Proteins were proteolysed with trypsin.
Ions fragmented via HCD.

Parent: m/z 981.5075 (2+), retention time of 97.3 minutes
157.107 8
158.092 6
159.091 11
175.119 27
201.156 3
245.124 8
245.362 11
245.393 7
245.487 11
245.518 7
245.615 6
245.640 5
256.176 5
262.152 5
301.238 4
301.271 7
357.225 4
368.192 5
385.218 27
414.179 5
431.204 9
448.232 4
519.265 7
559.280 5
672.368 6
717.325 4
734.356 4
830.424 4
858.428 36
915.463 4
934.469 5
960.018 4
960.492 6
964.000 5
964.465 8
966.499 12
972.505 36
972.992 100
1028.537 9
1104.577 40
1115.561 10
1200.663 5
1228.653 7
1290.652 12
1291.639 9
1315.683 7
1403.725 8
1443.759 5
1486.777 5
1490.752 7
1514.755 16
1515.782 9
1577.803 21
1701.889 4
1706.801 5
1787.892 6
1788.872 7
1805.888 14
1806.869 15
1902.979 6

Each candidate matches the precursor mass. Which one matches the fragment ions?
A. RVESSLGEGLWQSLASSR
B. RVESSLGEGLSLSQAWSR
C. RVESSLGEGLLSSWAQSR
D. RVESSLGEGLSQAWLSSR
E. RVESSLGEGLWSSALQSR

Answer: B

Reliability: 99%
Ion assignments:
* 157.107 = y(1)-H2O
* 158.092 = y(1)-NH3
* 159.091 = imm(W)
* 175.119 = y(1)
* 245.124 = y(2)-NH3
* 256.176 = b(2)
* 262.152 = y(2)
* 357.225 = a(3)
* 368.192 = b(3)-NH3
* 385.218 = b(3)
* 431.204 = y(3)-NH3
* 448.232 = y(3)
* 519.265 = y(4)
* 559.280 = b(5)
* 672.368 = b(6)
* 717.325 = y(6)-NH3
* 734.356 = y(6)
* 830.424 = y(7)-NH3
* 858.428 = b(8)
* 915.463 = b(9)
* 934.469 = y(8)
* 972.505 = prec-H2O++
* 972.992 = prec-NH3++
* 1028.537 = b(10)
* 1104.577 = y(10)
* 1115.561 = b(11)
* 1200.663 = a(12)
* 1228.653 = b(12)
* 1290.652 = y(12)
* 1315.683 = b(13)
* 1403.725 = y(13)
* 1443.759 = b(14)
* 1486.777 = a(15)
* 1490.752 = y(14)
* 1514.755 = b(15)
* 1577.803 = y(15)
* 1706.801 = y(16)
* 1787.892 = b(17)
* 1788.872 = y(17)-NH3
* 1805.888 = y(17)